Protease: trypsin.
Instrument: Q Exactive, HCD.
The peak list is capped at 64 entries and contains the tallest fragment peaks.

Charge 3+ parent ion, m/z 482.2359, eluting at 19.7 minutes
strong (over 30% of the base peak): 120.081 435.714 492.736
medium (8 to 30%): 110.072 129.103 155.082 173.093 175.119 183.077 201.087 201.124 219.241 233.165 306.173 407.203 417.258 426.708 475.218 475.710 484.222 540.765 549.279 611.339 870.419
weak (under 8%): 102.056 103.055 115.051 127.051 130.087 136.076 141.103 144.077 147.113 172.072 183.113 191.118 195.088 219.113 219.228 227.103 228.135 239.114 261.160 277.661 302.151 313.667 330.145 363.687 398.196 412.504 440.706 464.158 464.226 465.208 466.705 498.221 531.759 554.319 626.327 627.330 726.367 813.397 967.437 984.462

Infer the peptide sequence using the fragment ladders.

The precursor ion (m/z 482.2359, charge 3+) has a neutral mass of 1443.686 Da.

In the y series, reading runs from the C-terminus and begins at water plus a proton (19.018):
y1 175.119: +156.101 = R
y? 417.258: +242.139 = possibly E + L/I, or K + N (order not shown)
y? 554.319: +137.061 = H
y? 611.339: +57.020 = G
y? 726.367: +115.028 = D
y? 813.397: +87.030 = S
y? 870.419: +57.022 = G
y? 984.462: +114.043 = N
Delta mass, final y ion to intact peptide (MH+): 460.23 = a gap, left open

Sequence with mass gaps: (460.23 Da)NGSDGH(242.139 Da)R.

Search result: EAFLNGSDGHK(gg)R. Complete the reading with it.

460.23: EAFL, 460.232 by calculation
242.139: K(gg), 242.138 by calculation
Its calculated mass is 1443.685 Da, and the precursor gives 1443.686.

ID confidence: 0.99
Annotation: 102.056 [a1]; 110.072 [imm. H]; 120.081 [imm. F]; 144.077 [int NG-CO]; 172.072 [int NG]; 173.093 [a2]; 175.119 [y1]; 183.077 [b2-H2O]; 191.118 [int AF-CO]; 195.088 [int GH]; 201.087 [b2]; 219.113 [int AF]; 228.135 [int LN]; 233.165 [int FL-CO]; 261.160 [int FL]; 277.661 [y3++]; 306.173 [y4++]; 330.145 [b3-H2O]; 363.687 [y5++]; 398.196 [y6-H2O++]; 407.203 [y6++]; 417.258 [y2]; 426.708 [y7-H2O++]; 435.714 [y7++]; 484.222 [y8-NH3++]; 492.736 [y8++]; 540.765 [y9-NH3++]; 549.279 [y9++]; 554.319 [y3]; 611.339 [y4]; 726.367 [y5]; 813.397 [y6]; 870.419 [y7]; 967.437 [y8-NH3]; 984.462 [y8]